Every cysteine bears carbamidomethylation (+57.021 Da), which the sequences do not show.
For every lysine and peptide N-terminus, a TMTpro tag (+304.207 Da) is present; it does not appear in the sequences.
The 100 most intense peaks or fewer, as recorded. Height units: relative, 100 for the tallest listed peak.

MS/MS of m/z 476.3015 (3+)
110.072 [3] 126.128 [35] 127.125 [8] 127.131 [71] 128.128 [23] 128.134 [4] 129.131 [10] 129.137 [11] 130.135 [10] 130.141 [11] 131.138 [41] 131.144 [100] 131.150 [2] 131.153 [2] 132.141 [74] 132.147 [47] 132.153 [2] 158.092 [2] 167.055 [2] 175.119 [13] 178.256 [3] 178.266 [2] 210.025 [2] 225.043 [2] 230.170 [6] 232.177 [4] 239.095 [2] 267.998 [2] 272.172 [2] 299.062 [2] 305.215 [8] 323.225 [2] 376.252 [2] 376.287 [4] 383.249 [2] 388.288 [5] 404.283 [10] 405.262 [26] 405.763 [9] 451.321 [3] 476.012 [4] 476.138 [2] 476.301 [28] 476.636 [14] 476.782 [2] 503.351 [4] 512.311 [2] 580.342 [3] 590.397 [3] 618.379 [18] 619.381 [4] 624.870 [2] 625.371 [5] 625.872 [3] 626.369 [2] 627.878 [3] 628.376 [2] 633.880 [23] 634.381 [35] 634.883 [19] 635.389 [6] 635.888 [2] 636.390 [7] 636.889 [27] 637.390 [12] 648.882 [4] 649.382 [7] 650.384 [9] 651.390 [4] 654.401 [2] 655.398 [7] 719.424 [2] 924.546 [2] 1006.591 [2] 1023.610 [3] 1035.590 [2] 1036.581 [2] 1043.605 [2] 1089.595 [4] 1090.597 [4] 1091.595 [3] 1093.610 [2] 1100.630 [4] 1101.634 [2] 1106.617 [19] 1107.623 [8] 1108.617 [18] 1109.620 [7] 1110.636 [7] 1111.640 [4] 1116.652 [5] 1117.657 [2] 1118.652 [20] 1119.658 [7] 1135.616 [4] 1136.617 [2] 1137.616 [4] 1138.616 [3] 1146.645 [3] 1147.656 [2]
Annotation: [(175.119, "y1"), (405.262, "y4²⁺"), (924.546, "y5"), (1023.610, "y6"), (512.311, "y6²⁺"), (404.283, "b1"), (503.351, "b2"), (618.379, "b3"), (719.424, "b4"), (158.092, "y1-NH3"), (590.397, "y2-NH3"), (1006.591, "y6-NH3"), (376.287, "a1"), (476.301, "precursor³⁺"), (305.215, "cleaved tag"), (126.128, "reporter ion"), (127.125, "reporter ion"), (127.131, "reporter ion"), (128.128, "reporter ion"), (128.134, "reporter ion"), (129.131, "reporter ion"), (129.137, "reporter ion"), (130.135, "reporter ion"), (130.141, "reporter ion"), (131.138, "reporter ion"), (131.144, "reporter ion"), (131.150, "reporter ion"), (132.141, "reporter ion"), (132.147, "reporter ion"), (132.153, "reporter ion"), (405.763, "y4²⁺ 13C"), (476.636, "precursor³⁺ 13C"), (619.381, "b3 13C")]
Best hit: VVDTTKR
Confidence in the match: 0.99
Modifications: only the fixed ones | Elemental formula: C50[13C]14H113N13[15N]4O18 | Mass error: +1.8 ppm | Explained intensity: 62% | Bond coverage: 5 of 6 | Source protein: Titin (Ttn, A2ASS6) | Position in protein: 31139-31145 | Protein's organism: Mus musculus | Neutral mass: 1425.883 Da

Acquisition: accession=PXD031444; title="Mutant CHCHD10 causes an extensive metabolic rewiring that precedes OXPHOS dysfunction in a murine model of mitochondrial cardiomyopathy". Biological source: Mus musculus. Conditions of this sample: material: heart. For digestion, trypsin was used. Spectra were acquired by HCD fragmentation; the instrument was Orbitrap Fusion Lumos.